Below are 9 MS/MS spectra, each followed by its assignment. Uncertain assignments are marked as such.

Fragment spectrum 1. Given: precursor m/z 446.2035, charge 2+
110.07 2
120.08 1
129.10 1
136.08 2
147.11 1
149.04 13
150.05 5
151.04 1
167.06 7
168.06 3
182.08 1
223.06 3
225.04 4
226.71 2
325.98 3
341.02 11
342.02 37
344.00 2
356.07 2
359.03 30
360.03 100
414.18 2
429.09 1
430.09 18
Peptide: unidentified
Measured neutral mass: 890.392 Da

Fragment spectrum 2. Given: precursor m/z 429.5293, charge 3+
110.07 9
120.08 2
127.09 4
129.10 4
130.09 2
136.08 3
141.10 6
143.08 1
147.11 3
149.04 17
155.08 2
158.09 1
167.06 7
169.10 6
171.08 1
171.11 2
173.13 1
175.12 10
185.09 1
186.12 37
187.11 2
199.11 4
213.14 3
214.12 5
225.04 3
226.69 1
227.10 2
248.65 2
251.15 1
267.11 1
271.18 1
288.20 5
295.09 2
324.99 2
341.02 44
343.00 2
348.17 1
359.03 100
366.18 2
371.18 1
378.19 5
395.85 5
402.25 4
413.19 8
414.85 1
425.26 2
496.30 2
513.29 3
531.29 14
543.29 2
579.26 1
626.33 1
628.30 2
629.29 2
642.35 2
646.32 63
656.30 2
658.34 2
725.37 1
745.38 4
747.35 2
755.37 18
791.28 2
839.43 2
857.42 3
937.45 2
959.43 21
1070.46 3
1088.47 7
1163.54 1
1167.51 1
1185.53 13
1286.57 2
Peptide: TPEPDNDAHLR and a sodium ion in place of a proton (+21.982 Da), position not fixed by the fragments
Posterior probability: 0.90
Alternative assignments: -
Species: Homo sapiens | Measured neutral mass: 1285.566 Da
Assignments: 175.12 = y(1) | 288.20 = y(2) | 425.26 = y(3) | 213.14 = y(3)++ | 496.30 = y(4) | 248.65 = y(4)++ | 747.35 = y(6) | 959.43 = y(8) | 1088.47 = y(9) | 1185.53 = y(10) | 395.85 = y(10)+++ | 199.11 = b(2) | 791.28 = b(7) | 158.09 = y(1)-NH3 | 271.18 = y(2)-NH3 | 1070.46 = y(9)-H2O | 1167.51 = y(10)-H2O | 171.11 = a(2) | 1286.57 = p | 110.07 = Imm-H

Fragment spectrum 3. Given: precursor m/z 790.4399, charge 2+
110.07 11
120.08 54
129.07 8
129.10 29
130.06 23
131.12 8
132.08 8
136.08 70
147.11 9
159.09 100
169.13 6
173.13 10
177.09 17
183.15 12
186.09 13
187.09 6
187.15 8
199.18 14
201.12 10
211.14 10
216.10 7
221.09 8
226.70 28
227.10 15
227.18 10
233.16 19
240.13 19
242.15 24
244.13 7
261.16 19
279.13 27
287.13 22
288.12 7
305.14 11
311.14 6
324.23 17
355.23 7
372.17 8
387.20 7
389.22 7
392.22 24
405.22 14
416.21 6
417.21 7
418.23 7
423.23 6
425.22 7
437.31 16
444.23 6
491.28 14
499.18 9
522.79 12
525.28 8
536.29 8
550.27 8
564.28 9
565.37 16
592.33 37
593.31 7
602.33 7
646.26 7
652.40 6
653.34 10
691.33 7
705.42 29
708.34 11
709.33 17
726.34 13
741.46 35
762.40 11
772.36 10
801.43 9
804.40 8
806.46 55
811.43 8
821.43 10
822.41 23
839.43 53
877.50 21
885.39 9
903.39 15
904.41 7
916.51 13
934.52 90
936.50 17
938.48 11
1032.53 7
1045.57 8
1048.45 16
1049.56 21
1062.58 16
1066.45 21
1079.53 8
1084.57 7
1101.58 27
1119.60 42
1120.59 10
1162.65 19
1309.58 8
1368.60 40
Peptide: LFYTSNIPIILQSA
Posterior probability: 0.99
Alternative assignments: -
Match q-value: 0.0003 | Measured neutral mass: 1578.865 Da
Assignments: 177.09 = y(2) | 305.14 = y(3) | 418.23 = y(4) | 741.46 = y(7) | 261.16 = b(2) | 525.28 = b(4) | 726.34 = b(6) | 839.43 = b(7) | 1049.56 = b(9) | 1162.65 = b(10) | 287.13 = y(3)-H2O | 288.12 = y(3)-NH3 | 708.34 = b(6)-H2O | 709.33 = b(6)-NH3 | 821.43 = b(7)-H2O | 822.41 = b(7)-NH3 | 1032.53 = b(9)-NH3 | 233.16 = a(2) | 811.43 = a(7) | 324.23 = int IPI | 355.23 = int ILQ | 416.21 = int TSNI | 437.31 = int IPII | 565.37 = int PIILQ | 652.40 = int PIILQS | 120.08 = Imm-F | 136.08 = Imm-Y

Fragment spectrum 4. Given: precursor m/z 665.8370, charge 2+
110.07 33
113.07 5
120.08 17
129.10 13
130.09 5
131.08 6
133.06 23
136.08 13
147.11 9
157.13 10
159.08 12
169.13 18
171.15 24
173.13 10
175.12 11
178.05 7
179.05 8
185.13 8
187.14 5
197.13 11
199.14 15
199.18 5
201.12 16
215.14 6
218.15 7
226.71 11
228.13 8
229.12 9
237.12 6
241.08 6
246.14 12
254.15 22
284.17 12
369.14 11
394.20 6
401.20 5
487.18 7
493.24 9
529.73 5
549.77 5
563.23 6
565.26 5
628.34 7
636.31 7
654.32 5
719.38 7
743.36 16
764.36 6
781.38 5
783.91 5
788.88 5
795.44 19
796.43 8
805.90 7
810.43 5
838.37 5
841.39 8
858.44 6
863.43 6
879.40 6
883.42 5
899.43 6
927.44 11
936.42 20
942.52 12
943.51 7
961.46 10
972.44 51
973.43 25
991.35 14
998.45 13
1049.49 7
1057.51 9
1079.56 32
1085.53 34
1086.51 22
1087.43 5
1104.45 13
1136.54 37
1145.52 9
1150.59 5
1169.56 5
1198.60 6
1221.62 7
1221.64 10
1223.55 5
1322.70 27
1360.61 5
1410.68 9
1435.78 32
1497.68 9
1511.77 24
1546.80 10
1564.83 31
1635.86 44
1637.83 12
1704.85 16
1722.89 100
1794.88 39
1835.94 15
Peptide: HLYTLDGGDIIN
Posterior probability: 0.65
Alternative assignments: -
Measured neutral mass: 1329.659 Da
Assignments: 133.06 = y(1) | 246.14 = y(2) | 628.34 = b(5) | 743.36 = b(6) | 972.44 = b(9) | 1085.53 = b(10) | 1198.60 = b(11) | 228.13 = y(2)-H2O | 229.12 = y(2)-NH3 | 899.43 = y(9)-H2O | 110.07 = Imm-H | 136.08 = Imm-Y

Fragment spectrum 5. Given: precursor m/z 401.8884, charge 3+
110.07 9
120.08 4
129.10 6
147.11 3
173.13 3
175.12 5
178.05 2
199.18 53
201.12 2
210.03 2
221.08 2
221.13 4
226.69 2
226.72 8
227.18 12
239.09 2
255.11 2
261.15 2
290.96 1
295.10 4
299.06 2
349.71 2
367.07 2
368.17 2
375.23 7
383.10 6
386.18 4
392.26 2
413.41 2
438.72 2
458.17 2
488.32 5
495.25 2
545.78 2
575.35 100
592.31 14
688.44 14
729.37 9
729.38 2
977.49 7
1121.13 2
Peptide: LITFHPSFNK
Posterior probability: 0.99
Alternative assignments: -
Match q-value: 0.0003 | Species: Homo sapiens | Measured neutral mass: 1202.643 Da
Assignments: 147.11 = y(1) | 261.15 = y(2) | 495.25 = y(4) | 592.31 = y(5) | 729.37 = y(6) | 438.72 = y(7)++ | 977.49 = y(8) | 545.78 = y(9)++ | 227.18 = b(2) | 129.10 = y(1)-H2O | 199.18 = a(2) | 368.17 = int TFH-H2O | 386.18 = int TFH | 110.07 = Imm-H | 120.08 = Imm-F

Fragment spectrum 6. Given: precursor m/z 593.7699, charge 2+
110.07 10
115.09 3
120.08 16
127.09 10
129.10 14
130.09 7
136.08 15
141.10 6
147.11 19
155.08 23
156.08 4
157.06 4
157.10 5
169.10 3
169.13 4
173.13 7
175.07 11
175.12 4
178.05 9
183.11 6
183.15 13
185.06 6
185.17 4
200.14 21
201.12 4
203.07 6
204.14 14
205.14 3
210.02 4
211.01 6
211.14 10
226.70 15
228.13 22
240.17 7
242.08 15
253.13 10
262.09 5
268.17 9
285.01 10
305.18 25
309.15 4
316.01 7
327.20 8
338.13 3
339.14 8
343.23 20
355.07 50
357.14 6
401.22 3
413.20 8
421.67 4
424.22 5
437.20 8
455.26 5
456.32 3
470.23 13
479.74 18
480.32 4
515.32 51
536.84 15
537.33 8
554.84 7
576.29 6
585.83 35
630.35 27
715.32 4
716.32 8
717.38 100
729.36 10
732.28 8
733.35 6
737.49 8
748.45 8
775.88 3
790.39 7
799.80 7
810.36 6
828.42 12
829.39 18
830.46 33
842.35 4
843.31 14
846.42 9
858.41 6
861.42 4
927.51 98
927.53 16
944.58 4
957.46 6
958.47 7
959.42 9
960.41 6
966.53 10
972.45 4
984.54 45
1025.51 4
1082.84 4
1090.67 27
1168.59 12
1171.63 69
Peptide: NLVQC(+57.02)GDFPH
Posterior probability: 0.45
Alternative assignments: -
Measured neutral mass: 1185.525 Da
Assignments: 156.08 = y(1) | 253.13 = y(2) | 732.28 = y(6) | 228.13 = b(2) | 327.20 = b(3) | 455.26 = b(4) | 843.31 = y(7)-NH3 | 421.67 = y(7)-H2O++ | 200.14 = a(2) | 110.07 = Imm-H | 120.08 = Imm-F

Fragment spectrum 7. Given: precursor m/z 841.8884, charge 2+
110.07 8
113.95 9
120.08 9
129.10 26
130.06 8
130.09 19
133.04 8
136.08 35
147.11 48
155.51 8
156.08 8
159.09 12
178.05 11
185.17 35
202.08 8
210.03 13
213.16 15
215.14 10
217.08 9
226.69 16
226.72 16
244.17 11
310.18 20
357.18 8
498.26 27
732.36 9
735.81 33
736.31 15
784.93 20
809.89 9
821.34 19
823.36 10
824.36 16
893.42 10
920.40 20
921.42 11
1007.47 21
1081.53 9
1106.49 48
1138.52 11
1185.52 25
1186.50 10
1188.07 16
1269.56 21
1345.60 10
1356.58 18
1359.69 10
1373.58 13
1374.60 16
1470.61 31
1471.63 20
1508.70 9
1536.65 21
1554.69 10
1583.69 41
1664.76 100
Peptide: VLNSYWVGEDSTYK, carrying a sodium ion in place of a proton (+21.982 Da) at an undetermined site
Posterior probability: 0.90
Alternative assignments: -
Species: Homo sapiens | Measured neutral mass: 1681.762 Da
Assignments: 147.11 = y(1) | 310.18 = y(2) | 498.26 = y(4) | 821.34 = y(7) | 920.40 = y(8) | 1106.49 = y(9) | 1269.56 = y(10) | 1356.58 = y(11) | 1470.61 = y(12) | 735.81 = y(12)++ | 1583.69 = y(13) | 213.16 = b(2) | 1185.52 = b(10) | 1373.58 = b(12) | 1536.65 = b(13) | 129.10 = y(1)-H2O | 130.09 = y(1)-NH3 | 185.17 = a(2) | 1345.60 = a(12) | 202.08 = int NS | 136.08 = Imm-Y | 159.09 = Imm-W

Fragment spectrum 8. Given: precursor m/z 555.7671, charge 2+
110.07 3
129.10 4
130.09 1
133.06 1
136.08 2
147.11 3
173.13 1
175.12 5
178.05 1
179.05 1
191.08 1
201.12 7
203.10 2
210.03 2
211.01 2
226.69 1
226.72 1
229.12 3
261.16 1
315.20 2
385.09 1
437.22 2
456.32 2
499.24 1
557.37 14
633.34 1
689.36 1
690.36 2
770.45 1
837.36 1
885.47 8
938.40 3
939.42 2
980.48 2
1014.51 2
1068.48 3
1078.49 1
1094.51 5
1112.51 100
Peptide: MSTTGC(+57.02)VLNK
Posterior probability: 0.85
Alternative assignments: -
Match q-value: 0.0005 | Species: Homo sapiens | Measured neutral mass: 1109.520 Da
Assignments: 147.11 = y(1) | 261.16 = y(2) | 633.34 = y(5) | 690.36 = y(6) | 129.10 = y(1)-H2O | 130.09 = y(1)-NH3 | 191.08 = a(2)

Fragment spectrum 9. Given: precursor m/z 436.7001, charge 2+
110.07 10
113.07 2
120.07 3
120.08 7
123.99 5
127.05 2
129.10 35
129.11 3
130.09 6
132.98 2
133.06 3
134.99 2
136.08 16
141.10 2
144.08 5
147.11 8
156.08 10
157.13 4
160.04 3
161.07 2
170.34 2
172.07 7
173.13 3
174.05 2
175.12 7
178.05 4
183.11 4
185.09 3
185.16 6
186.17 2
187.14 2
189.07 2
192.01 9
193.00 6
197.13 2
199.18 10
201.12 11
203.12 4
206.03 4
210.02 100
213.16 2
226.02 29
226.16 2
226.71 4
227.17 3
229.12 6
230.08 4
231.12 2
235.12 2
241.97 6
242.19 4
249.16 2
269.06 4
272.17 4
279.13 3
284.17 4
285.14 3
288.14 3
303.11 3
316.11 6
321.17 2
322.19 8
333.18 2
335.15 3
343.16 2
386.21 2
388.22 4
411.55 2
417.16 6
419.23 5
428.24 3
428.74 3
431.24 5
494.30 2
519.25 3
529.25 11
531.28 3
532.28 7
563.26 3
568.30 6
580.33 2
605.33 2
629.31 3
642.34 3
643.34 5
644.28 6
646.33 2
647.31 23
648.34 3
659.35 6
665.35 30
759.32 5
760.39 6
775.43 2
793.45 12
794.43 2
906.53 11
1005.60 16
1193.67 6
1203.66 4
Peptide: LDNLTC(+57.02)H
Posterior probability: 0.70
Alternative assignments: -
Measured neutral mass: 871.386 Da
Assignments: 156.08 = y(1) | 316.11 = y(2) | 417.16 = y(3) | 644.28 = y(5) | 759.32 = y(6) | 229.12 = b(2) | 343.16 = b(3) | 201.12 = a(2) | 110.07 = Imm-H

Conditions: This sample is of Homo sapiens origin. The proteins had been digested by trypsin. Note that the instrument was Orbitrap Exploris 480. Fragment peaks have been charge-reduced to 1+ wherever their charge could be determined.